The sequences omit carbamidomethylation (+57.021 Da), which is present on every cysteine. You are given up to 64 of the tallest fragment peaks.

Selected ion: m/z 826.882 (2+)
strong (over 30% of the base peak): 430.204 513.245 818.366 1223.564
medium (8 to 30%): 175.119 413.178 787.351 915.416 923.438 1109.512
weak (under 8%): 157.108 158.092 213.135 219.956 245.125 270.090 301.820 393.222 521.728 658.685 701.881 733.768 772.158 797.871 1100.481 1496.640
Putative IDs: {"RTGDNWGQGQYGASR": "firm, 99%"}
Calculated mass: 1651.7451 Da
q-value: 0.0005
Precursor neutral mass: 1651.749 Da
Order not shown by the fragments: T2-D4, G9-Q10, Y11-S14
Interpreted peaks: 175.119 y1 +R; 923.438 y9; 1109.512 y10 +W; 1223.564 y11 +N; 1496.640 y14 +TGD; 430.204 b4; 787.351 b7 +NWG; 915.416 b8 +Q; 1100.481 b10 +GQ; 157.108 y1-18; 158.092 y1-17; 245.125 y2-17; 413.178 b4-17; 818.366 prec-17^2

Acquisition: Source species: Salmo salar. The sample: material: blood plasma. Protein digestion was performed with trypsin. The experiment used Q Exactive as its mass spectrometer.